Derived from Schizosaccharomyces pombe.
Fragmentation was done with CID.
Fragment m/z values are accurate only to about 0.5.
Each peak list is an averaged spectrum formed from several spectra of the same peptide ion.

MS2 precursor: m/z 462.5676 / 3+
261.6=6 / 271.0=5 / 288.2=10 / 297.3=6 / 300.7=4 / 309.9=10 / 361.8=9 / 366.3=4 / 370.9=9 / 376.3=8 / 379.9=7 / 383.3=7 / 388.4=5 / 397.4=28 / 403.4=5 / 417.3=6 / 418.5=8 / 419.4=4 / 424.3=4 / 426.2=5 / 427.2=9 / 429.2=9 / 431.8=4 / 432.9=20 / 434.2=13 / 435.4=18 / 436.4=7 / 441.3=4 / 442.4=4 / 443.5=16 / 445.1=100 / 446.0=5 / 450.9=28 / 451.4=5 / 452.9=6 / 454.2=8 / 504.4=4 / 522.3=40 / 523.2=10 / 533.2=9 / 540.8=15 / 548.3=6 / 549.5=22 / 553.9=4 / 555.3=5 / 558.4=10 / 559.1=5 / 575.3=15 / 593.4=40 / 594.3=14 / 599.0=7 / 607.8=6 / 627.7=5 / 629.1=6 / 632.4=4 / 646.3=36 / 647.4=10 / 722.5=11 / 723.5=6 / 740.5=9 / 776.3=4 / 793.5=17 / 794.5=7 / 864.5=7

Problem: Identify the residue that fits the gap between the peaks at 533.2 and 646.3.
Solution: The gap amounts to 113.1; the matching residue is leucine or isoleucine (L/I) at residue mass 113.1.

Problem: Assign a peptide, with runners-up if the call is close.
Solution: NGVDM(ox)IFASFIR (confident)

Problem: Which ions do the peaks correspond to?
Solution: y(4) (522.3) | y(5) (593.4) | b(6) (646.3) | b(7)^2 (397.4) | y(9)-H2O^2 or b(10)^2 (549.5) | b(8)^2 (432.9) | y(3) (435.4) | b(7) (793.5) | y(5)-H2O (575.3) | b(10)-H2O^2 (540.8) | y(5) isotope (594.3) | y(2) (288.2) | y(9)^2 (558.4) | y(4) isotope (523.2) | b(6) isotope (647.4) | b(5) (533.2) | y(6)-H2O^2 (361.8) | y(6) (740.5) | y(6)^2 (370.9) | y(7)^2 (427.2) | y(3) isotope (436.4) | b(8) (864.5) | b(7) isotope (794.5) | y(10)^2 (607.8) | y(3)-H2O (417.3)

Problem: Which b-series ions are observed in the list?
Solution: b5, b6, b7 and b8.

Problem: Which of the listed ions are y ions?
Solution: y2, y3, y4, y5, y6, y7, y9 and y10.

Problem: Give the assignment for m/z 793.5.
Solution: It is b(7) at m/z 793.5: the first 7 residues (NGVDMIF), charge 1+.